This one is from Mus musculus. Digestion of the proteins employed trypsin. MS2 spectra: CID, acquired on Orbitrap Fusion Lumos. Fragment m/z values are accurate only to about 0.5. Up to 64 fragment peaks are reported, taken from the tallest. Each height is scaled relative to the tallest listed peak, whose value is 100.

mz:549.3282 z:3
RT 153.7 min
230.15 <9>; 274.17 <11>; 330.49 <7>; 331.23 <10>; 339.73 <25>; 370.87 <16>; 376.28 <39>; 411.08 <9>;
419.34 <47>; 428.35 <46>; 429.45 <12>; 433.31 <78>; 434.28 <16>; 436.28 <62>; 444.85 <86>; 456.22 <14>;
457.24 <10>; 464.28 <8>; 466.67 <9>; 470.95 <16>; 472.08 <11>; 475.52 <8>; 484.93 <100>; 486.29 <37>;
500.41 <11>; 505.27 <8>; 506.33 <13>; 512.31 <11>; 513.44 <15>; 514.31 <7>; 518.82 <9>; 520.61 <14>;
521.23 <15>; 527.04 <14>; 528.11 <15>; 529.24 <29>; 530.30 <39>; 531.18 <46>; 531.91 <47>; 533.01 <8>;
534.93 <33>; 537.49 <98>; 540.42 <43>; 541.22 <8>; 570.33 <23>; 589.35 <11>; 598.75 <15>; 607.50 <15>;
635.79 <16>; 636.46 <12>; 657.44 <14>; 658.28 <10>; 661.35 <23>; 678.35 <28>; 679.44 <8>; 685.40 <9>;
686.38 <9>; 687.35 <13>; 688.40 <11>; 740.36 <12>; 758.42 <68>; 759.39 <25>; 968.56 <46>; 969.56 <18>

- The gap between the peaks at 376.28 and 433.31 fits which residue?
  The gap comes to 57.03. The residue that fits is glycine (G), residue mass 57.02.

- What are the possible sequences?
  (+229.16)-NILSTPIMNGK(+229.16)
Certainty: 99%

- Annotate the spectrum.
  274.17 y3++; 339.73 y4++; 370.87 b5-H2O++; 376.28 y1; 419.34 b6-H2O++; 428.35 b6++; 433.31 y2; 434.28 y2 isotope; 444.85 y6++; 484.93 b7++; 570.33 b3; 607.50 b9++; 635.79 b10++; 657.44 b4; 661.35 y4-NH3; 678.35 y4; 679.44 y4 isotope; 758.42 b5; 759.39 b5 isotope; 968.56 b7; 969.56 b7 isotope

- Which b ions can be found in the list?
  b3, b4, b5, b6, b7, b9 and b10.

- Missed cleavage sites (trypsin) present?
  Zero.